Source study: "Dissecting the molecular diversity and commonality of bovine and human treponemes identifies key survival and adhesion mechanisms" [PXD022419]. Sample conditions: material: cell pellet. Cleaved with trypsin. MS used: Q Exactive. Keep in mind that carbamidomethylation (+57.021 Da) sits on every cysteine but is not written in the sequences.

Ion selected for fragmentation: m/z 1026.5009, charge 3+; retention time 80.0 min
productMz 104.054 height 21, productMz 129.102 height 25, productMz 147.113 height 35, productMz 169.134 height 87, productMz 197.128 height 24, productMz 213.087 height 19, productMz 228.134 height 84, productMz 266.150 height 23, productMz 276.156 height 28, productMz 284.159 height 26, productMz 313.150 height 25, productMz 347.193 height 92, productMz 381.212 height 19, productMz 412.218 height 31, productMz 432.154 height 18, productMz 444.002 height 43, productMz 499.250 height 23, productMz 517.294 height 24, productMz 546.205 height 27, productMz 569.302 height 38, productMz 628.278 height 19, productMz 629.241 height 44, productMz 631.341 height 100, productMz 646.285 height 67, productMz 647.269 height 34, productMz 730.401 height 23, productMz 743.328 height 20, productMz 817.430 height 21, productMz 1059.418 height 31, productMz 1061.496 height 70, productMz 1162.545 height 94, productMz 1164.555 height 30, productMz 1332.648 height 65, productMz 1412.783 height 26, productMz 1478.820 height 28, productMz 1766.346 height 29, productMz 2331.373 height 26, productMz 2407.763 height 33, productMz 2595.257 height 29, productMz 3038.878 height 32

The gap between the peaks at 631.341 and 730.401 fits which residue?
With a residue mass of 99.068, valine (V) matches the gap of 99.060.

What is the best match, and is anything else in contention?
SGAPVSM[+15.9949]PGMMETILNLGLTDESVNGLAEK (high, 98%)

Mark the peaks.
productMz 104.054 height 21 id imm. M, productMz 129.102 height 25 id y_1-H2O+, productMz 147.113 height 35 id y_1+, productMz 169.134 height 87 id internal-PV-CO, productMz 197.128 height 24 id internal-PV, productMz 213.087 height 19 id ?, productMz 228.134 height 84 id internal-LN, productMz 266.150 height 23 id internal-PVS-H2O, productMz 276.156 height 28 id y_2+, productMz 284.159 height 26 id internal-PVS, productMz 313.150 height 25 id b_4+, productMz 347.193 height 92 id y_3+, productMz 381.212 height 19 id ?, productMz 412.218 height 31 id b_5+, productMz 432.154 height 18 id ?, productMz 444.002 height 43 id ?, productMz 499.250 height 23 id b_6+, productMz 517.294 height 24 id y_5+, productMz 546.205 height 27 id internal-PGMME, productMz 569.302 height 38 id ?, productMz 628.278 height 19 id b_7-H2O+, productMz 629.241 height 44 id ?, productMz 631.341 height 100 id y_6+, productMz 646.285 height 67 id b_7+, productMz 647.269 height 34 id ?, productMz 730.401 height 23 id y_7+, productMz 743.328 height 20 id b_8+, productMz 817.430 height 21 id y_8+, productMz 1059.418 height 31 id ?, productMz 1061.496 height 70 id y_10+, productMz 1162.545 height 94 id y_11+, productMz 1164.555 height 30 id ?, productMz 1332.648 height 65 id y_13+, productMz 1412.783 height 26 id ?, productMz 1478.820 height 28 id ?, productMz 1766.346 height 29 id ?, productMz 2331.373 height 26 id ?, productMz 2407.763 height 33 id ?, productMz 2595.257 height 29 id ?, productMz 3038.878 height 32 id ?

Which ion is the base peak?
m/z 631.341 is due to y_6+, that is, the last 6 residues (NGLAEK), charge 1+.

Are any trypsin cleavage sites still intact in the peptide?
No missed sites.

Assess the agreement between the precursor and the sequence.
Referenced to the computed m/z of 1026.4995, the error is +1.4 ppm.

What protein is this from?
Pyruvate, phosphate dikinase (ppdK, A0A0B7GVS2, Treponema phagedenis), residues 99 to 128.